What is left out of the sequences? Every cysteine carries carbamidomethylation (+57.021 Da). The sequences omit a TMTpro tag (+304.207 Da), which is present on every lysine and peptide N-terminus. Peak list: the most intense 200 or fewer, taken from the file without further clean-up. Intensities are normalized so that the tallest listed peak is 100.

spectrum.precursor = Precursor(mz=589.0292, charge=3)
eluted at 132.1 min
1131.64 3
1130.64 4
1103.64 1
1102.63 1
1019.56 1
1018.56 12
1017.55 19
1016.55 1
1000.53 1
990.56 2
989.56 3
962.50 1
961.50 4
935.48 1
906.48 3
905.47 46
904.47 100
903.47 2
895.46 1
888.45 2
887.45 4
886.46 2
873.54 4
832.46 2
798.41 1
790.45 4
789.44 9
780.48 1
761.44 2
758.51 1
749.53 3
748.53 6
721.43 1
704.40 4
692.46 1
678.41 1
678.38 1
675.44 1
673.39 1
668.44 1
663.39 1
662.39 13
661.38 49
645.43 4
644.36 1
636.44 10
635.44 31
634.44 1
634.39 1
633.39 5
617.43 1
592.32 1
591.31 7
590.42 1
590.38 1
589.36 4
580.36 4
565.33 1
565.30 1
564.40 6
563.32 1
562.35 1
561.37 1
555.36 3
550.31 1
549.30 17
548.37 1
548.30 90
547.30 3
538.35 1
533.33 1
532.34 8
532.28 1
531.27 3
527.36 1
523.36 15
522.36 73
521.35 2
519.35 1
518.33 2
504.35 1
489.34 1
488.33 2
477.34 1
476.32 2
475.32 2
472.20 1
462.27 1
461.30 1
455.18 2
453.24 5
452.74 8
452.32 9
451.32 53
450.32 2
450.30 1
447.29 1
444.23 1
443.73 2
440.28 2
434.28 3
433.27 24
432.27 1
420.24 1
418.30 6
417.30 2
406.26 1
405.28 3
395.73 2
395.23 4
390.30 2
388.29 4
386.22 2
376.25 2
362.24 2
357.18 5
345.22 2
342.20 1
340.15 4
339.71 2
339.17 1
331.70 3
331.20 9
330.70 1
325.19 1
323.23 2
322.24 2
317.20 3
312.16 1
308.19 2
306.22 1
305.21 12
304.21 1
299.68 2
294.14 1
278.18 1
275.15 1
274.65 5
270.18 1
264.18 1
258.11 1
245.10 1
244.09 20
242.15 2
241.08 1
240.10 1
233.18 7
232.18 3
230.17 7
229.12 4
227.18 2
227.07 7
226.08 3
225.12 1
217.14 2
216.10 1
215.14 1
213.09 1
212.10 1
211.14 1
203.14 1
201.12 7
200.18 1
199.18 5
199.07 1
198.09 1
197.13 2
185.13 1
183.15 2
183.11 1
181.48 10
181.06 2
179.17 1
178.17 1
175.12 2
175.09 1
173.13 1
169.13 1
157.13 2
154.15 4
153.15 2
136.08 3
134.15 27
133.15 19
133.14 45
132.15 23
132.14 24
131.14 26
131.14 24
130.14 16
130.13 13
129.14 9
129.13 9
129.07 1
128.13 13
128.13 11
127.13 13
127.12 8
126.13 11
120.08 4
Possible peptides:
1) QDLQDLLIAK	near certain
Mods: only the fixed ones
Theoretical neutral mass: 1764.0642 Da
Precursor mass error: +0.9 ppm
Explained intensity: 79%
Bonds covered: 9 of 9
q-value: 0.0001
Measured neutral mass: 1764.066 Da
Order not fixed by the main ion series: none
Matched peaks:
* 904.47 = b5
* 548.30 = b2
* 522.36 = y2
* 451.32 = y1
* 661.38 = b3
* 905.47 = b5 iso1
* 133.14 = reporter ion
* 635.44 = y3
* 134.15 = reporter ion
* 131.14 = reporter ion
* 131.14 = reporter ion
* 132.14 = reporter ion
* 433.27 = b1
* 132.15 = reporter ion
* 244.09 = internal QD
* 1017.55 = b6
* 133.15 = reporter ion
* 549.30 = b2 iso1
* 130.14 = reporter ion
* 523.36 = y2 iso1
* 128.13 = reporter ion
* 130.13 = reporter ion
* 662.39 = b3 iso1
* 127.13 = reporter ion
* 305.21 = cleaved tag
* 1018.56 = b6 iso1
* 126.13 = reporter ion
* 128.13 = reporter ion
* 636.44 = y3 iso1
* 129.14 = reporter ion
* 129.13 = reporter ion
* 452.32 = y1 iso1
* 789.44 = b4
* 127.12 = reporter ion
* 201.12 = internal DL-28
* 748.53 = y4
* 199.18 = internal LL-28
* 357.18 = internal DLQ
* 633.39 = a3
* 1130.64 = b7
* 790.45 = b4 iso1
* 229.12 = internal DL
* 887.45 = b5-17
* 405.28 = a1
* 989.56 = a6
* 531.27 = b2-17
* 906.48 = b5 iso2
* 749.53 = y4 iso1
* 434.28 = b1 iso1
* 1131.64 = b7 iso1
* 157.13 = internal IA-28
* 242.15 = internal LQ
* 761.44 = a4
* 227.18 = internal LL
* 990.56 = a6 iso1
* 888.45 = b5-17 iso1
* 886.46 = b5-18
* 245.10 = internal QD iso1
* 504.35 = y2-18
* 342.20 = internal DLL
* 644.36 = b3-17
* 472.20 = internal DLQD
* 306.22 = cleaved tag iso1
* 216.10 = internal QD-28
* 550.31 = b2 iso2
* 617.43 = y3-18
* 1000.53 = b6-17
* 663.39 = b3 iso2
* 634.39 = a3 iso1
* 532.28 = b2-17 iso1
* 185.13 = internal IA
* 1019.56 = b6 iso2
* 200.18 = internal LL-28 iso1

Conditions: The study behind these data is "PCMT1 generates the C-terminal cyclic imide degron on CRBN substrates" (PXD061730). The study's record names Homo sapiens and Mus musculus. Recorded for this sample: run type: fraction series; material: hippocampus; tmt channels: wild type and Crbn knockout mice (4 each); fraction: 14. The proteins had been digested by trypsin. Acquisition details: instrument Orbitrap Eclipse, fragmentation HCD.